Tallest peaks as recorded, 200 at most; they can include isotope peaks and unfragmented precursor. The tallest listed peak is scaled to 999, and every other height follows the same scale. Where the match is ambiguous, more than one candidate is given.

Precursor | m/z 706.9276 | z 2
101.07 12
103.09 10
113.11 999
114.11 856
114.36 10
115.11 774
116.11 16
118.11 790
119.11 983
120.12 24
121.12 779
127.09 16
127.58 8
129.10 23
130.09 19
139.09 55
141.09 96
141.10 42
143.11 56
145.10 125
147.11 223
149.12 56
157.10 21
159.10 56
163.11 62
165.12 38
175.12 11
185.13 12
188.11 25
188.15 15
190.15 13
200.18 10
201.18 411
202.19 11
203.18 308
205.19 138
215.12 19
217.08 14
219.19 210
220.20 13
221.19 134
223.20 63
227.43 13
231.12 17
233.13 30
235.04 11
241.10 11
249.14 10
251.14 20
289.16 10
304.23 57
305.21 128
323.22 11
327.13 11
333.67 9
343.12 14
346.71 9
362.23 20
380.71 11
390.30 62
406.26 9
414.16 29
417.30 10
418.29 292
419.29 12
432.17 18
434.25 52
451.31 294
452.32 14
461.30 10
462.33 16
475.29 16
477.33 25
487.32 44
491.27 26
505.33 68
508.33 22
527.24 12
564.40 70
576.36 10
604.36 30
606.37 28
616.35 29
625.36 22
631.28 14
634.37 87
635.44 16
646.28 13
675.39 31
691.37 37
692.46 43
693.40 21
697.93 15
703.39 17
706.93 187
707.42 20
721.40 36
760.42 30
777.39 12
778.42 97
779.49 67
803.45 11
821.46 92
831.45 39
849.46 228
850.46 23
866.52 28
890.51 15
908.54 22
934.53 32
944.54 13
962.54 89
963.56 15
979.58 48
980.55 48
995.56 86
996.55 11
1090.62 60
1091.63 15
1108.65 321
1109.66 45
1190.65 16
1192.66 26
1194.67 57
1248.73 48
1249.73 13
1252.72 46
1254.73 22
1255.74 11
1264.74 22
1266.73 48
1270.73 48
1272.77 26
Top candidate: [iTRAQ8plex]-LSESGAIK[iTRAQ8plex]
Probability correct: 0.99
Chemical formula: C48[13C]14H109N15[15N]2O19
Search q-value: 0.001
Peak assignments: reporter 113.11, reporter 114.11, reporter 115.11, reporter 116.11, reporter 118.11, reporter 119.11, reporter 120.12, reporter 121.12, a1 390.30, b1 418.29, b1 isotope 419.29, y1 451.31, y1 isotope 452.32, a2 477.33, b2-H2O 487.32, b2 505.33, y2 564.40, a3 606.37, b3-H2O 616.35, b3 634.37, y3 635.44, y4 692.46, a4 693.40, parent-H2O++ 697.93, b4-H2O 703.39, parent++ 706.93, b4 721.40, b5-H2O 760.42, b5 778.42, y5 779.49, a6 821.46, b6-H2O 831.45, b6 849.46, b6 isotope 850.46, y6 908.54, b7-H2O 944.54, b7 962.54, y7 995.56

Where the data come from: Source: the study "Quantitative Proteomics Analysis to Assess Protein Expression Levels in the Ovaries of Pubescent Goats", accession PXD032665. Species: Capra hircus. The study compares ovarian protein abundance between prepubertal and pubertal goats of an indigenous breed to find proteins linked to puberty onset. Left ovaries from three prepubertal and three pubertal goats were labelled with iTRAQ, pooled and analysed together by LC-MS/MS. Recorded for this sample: strain: Anhui white goat; material: ovary; itraq mix: prepubertal and pubertal ovaries. Enzyme: trypsin. What were the spectra measured on? Q Exactive HF.